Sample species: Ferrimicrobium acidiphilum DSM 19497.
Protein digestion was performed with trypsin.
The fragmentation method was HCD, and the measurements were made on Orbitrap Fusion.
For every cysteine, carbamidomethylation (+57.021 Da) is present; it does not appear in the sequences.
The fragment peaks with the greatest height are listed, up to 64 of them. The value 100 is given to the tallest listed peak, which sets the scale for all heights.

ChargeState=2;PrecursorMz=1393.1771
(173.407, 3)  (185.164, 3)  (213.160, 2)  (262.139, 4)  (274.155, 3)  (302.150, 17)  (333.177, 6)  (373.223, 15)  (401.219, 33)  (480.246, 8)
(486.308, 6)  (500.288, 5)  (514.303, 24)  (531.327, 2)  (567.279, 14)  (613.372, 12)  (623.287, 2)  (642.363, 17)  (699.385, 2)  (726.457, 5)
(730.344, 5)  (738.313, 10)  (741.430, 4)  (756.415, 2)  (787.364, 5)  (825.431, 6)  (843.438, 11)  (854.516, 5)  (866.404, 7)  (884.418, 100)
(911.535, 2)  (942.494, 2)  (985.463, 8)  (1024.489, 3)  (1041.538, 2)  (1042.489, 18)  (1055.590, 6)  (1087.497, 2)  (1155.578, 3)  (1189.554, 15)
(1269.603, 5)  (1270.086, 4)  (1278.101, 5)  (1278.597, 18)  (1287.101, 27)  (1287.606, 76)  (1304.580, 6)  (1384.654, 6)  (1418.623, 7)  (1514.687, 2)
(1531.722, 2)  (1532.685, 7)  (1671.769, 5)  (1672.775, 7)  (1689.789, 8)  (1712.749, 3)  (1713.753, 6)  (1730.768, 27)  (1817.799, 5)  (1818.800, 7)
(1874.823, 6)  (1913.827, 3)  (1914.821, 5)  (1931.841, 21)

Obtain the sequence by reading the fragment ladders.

The precursor at m/z 1393.1771, charge 2+, has a neutral mass of 2784.340 Da.

For the y series, read from the C-terminus and start from water plus a proton (19.018):
y2 262.139: +243.121 = a gap (could be D + K, or R + S, in either order)
y3 333.177: +71.038 = A
y4 480.246: +147.069 = F
y5 567.279: +87.033 = S
y6 730.344: +163.065 = Y
y7 787.364: +57.020 = G
y8 884.418: +97.054 = P
y9 985.463: +101.045 = T
y10 1042.489: +57.026 = G
y11 1189.554: +147.065 = F
y12 1304.580: +115.026 = D
y13 1418.623: +114.043 = N
y 1730.768: +312.145 = unidentified residues
y 1817.799: +87.031 = S
y 1874.823: +57.024 = G
y 1931.841: +57.018 = G
Going from the last y ion to the whole peptide (MH+): 853.51 = unidentified residues

b series | from N-terminus | start H+ (1.007):
b2 213.160: +212.153 = a gap (could be L/I + V, in either order)
b 514.303: +301.143 = unidentified residues
b 613.372: +99.069 = V
b 726.457: +113.085 = L/I
b 854.516: +128.059 = Q
b 911.535: +57.019 = G
b 1055.590: +144.055 = a gap (could be G + S, in either order)

So far the sequence reads <212.153><301.143>VLQGGS<312.145>NDFGTPGYSFA<243.121>, with masses in place of the unread parts. L = Leu or Ile.

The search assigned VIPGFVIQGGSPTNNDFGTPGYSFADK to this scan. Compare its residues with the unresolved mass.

212.153 = VI (calculated 212.152)
301.143 = PGF (calculated 301.143)
312.145 = PTN (calculated 312.143)
243.121 = DK (calculated 243.122)
Peptide mass: 2784.340 Da (calculated).

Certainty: very high, 99%
Explained peaks: 884.418 y8, 1287.606 y25 2+ isotope, 401.219 int. PGFV, 1287.101 y25 2+, 1730.768 y16, 514.303 b5, 1931.841 y19, 1278.597 y25-NH3 2+, 1042.489 y10, 642.363 int. PGFVIQ, 302.150 int. PGF, 1189.554 y11, 567.279 y5, 613.372 b6, 480.246 y4, 985.463 y9, 866.404 y8-H2O, 1418.623 y13, 1818.800 y17 isotope, 1874.823 y18, 486.308 a5, 1384.654 parent-NH3 2+, 1304.580 y12, 333.177 y3, 1055.590 b11, 1713.753 y16-NH3, 1817.799 y17, 854.516 b8, 1278.101 y25-H2O 2+, 787.364 y7, 726.457 b7, 730.344 y6, 1914.821 y19-NH3, 262.139 y2, 1913.827 y19-H2O, 185.164 a2, 1712.749 y16-H2O, 911.535 b9, 213.160 b2, 623.287 int. PGYSFA